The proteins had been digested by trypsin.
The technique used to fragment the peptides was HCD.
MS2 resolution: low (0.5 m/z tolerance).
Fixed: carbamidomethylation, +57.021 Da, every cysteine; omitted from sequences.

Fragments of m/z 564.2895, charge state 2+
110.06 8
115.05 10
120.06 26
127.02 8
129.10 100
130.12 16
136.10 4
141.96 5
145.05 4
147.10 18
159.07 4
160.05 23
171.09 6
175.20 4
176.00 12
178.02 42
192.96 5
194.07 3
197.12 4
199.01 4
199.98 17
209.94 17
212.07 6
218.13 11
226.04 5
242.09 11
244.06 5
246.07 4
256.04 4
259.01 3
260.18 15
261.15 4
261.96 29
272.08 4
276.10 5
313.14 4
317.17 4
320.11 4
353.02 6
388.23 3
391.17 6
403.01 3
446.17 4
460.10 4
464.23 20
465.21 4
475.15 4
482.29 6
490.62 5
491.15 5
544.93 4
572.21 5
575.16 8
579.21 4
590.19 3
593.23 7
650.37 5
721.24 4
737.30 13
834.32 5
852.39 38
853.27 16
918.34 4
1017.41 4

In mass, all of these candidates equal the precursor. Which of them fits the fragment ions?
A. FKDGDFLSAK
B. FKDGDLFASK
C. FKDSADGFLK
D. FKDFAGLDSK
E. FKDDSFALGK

C fits best. For the b and y ions, the match counts are 8 for A, 7 for B, 12 for C, 9 for D and 10 for E.

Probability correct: 0.99
Peak labels:
  147.10 y1
  260.18 y2
  464.23 y4
  579.21 y5
  650.37 y6
  737.30 y7
  852.39 y8
  276.10 b2
  391.17 b3
  721.24 b7
  129.10 y1-18
  242.09 y2-18
  446.17 y4-18
  834.32 y8-18
  460.10 b4-18
  465.21 y4 isotope
  853.27 y8 isotope